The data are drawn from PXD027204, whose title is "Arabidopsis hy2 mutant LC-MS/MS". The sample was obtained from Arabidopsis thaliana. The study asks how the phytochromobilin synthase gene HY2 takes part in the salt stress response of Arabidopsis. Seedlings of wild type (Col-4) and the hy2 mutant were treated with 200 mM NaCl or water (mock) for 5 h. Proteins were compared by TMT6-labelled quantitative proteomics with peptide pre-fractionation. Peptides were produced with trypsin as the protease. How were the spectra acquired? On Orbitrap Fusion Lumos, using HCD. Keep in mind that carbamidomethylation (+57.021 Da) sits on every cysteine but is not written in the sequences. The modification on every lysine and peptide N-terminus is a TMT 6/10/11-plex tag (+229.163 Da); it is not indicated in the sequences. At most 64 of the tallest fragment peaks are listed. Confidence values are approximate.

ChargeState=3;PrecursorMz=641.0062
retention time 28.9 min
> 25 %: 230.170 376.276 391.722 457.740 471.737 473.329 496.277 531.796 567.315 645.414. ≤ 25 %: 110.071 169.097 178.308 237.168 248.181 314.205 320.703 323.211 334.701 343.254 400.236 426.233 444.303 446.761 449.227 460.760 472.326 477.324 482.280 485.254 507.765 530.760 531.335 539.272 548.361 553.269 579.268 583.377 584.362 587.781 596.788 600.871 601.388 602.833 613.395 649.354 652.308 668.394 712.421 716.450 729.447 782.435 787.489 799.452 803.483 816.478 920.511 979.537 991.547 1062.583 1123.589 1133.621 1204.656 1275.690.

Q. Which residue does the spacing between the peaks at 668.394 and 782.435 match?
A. The distance between the peaks is 114.041, which fits the residue mass of asparagine (N), 114.043.

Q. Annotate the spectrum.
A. 110.071 = immonium H; 230.170 = tag ion; 237.168 = y2(2+); 334.701 = b4(2+); 343.254 = b1; 376.276 = y1; 391.722 = b5(2+); 444.303 = b2; 471.737 = b6(2+); 473.329 = y2; 531.335 = b3; 553.269 = b7(2+); 583.377 = y3-H2O; 584.362 = y3-NH3; 587.781 = b8-H2O(2+); 596.788 = b8(2+); 601.388 = y3; 668.394 = b4; 712.421 = y4-NH3; 729.447 = y4; 782.435 = b5; 799.452 = y5-NH3; 816.478 = y5; 979.537 = y6

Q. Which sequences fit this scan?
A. LTSHNCYSQQPK (near certain, 99%)

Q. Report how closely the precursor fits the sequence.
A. Against the calculated m/z of 641.0049, the error is +2.0 ppm.

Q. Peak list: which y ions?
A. y1, y2, y3, y4, y5 and y6.

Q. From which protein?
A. Ubiquitin C-terminal hydrolase 12 (UBP12, Q9FPT1), residues 848 to 859 (other genes whose proteins hold it: 6).